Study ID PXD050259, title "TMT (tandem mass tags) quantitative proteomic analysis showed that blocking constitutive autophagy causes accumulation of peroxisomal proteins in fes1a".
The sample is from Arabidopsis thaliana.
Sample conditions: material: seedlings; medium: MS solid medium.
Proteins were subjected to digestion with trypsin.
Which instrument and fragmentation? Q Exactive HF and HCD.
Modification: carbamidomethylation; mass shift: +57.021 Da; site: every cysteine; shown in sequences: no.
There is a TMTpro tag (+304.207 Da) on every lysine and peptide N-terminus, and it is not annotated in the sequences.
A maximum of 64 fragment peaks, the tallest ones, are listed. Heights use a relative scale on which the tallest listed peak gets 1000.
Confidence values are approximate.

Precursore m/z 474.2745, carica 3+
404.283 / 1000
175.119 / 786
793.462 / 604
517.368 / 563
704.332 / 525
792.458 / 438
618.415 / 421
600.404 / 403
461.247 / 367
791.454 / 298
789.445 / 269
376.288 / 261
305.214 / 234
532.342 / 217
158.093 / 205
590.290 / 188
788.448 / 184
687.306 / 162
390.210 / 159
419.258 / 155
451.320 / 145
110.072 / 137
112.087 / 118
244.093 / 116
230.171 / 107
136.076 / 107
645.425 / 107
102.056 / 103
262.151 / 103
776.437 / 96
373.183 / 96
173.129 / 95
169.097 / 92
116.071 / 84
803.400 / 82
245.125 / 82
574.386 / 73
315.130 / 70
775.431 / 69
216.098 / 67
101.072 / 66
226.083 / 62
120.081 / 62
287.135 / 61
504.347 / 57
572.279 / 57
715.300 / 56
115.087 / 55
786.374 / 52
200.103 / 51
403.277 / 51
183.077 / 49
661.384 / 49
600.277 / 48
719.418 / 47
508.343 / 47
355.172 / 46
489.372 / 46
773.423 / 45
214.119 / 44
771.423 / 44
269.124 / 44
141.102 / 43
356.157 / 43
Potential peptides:
  VITVNEAQSR | near certain
Elemental formula: C54[13C]7H106N16[15N]2O20
Theoretical neutral mass: 1419.8006 Da
Error: +0.7 ppm
Explained intensity: 62%
Bond coverage: 9 of 9
Observed mass: 1419.802 Da
Annotation:
175.119 → y1
262.151 → y2
390.210 → y3
461.247 → y4
590.290 → y5
704.332 → y6
803.400 → y7
404.283 → b1
517.368 → b2
618.415 → b3
158.093 → y1-NH3
245.125 → y2-NH3
373.183 → y3-NH3
572.279 → y5-H2O
287.135 → y5-NH3^2
687.306 → y6-NH3
786.374 → y7-NH3
600.404 → b3-H2O
376.288 → a1
489.372 → a2
200.103 → AQ internal
214.119 → VN internal
216.098 → QS internal
226.083 → NE-H2O internal
244.093 → NE internal
315.130 → NEA internal
101.072 → immonium Q
102.056 → immonium E
112.087 → immonium R-NH3
305.214 → tag ion